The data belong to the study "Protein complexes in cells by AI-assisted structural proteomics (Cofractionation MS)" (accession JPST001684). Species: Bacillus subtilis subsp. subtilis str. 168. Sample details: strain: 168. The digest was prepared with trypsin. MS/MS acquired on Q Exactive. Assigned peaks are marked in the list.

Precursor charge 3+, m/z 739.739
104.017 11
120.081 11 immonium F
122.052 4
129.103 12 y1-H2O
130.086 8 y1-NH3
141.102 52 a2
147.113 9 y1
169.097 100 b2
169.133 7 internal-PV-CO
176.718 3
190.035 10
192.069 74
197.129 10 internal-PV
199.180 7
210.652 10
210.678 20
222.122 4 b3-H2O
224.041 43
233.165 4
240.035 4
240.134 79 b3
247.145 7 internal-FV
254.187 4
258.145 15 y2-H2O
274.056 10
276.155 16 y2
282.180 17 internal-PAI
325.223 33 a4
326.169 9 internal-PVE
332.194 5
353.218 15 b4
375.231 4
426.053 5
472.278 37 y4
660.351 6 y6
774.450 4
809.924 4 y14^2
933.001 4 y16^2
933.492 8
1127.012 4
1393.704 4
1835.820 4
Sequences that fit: {"APAIFVVQNNRYAISTPVEK": "90%"}
Mods: none | Backbone bonds with an ion: 8 of 19 | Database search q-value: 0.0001 | Protein match: Pyruvate dehydrogenase E1 component subunit alpha (pdhA, P21881) | Organism: Bacillus subtilis | Residues the ladder does not order: A1-P2, F5-V6, V7-I14, S15-T16, P17-V18